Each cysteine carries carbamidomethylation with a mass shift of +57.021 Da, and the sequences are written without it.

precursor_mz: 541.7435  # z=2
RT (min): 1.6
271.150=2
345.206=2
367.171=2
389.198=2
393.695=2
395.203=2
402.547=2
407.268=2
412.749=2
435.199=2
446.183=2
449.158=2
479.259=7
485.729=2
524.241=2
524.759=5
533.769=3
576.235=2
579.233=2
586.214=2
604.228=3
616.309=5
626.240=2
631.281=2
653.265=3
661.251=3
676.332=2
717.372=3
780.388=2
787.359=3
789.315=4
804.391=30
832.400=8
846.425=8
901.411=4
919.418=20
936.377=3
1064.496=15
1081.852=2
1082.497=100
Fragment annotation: y7 804.391, y8 919.418, y4 479.259, y5 616.309, b7 789.315, y8-H2O 901.411, b8 936.377, y7-NH3 787.359, b6 661.251, b5 604.228, y6 717.372, b4-H2O 449.158, a5 576.235, b5-H2O 586.214, y7-H2O²⁺ 393.695
Putative peptide: YDSTHGQFK, probability 99%
Modifications: none
Formula: C48H67N13O16
Backbone bonds with an ion: 8 of 8
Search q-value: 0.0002
Source protein: Glyceraldehyde-3-phosphate dehydrogenase (PDIGIT_LOCUS4176, A0A9W4U990)
Residues: 48-56
Species: Periconia digitata
Stretches of unproven order: none

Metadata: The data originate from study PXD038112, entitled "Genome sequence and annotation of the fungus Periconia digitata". The sample derives from Periconia digitata. Mycelium ground in liquid nitrogen, sequential Tris/NaCl/urea/guanidine extraction, reduction, alkylation, trypsin digestion, C18 cleanup; nanoUHPLC timsTOF Pro PASEF DDA, Aurora C18 column, 57 min gradient. Conditions of this sample: strain: Y3 (CNCM I-4278); material: mycelium. Proteolysis was carried out with trypsin. Data acquired on timsTOF Pro.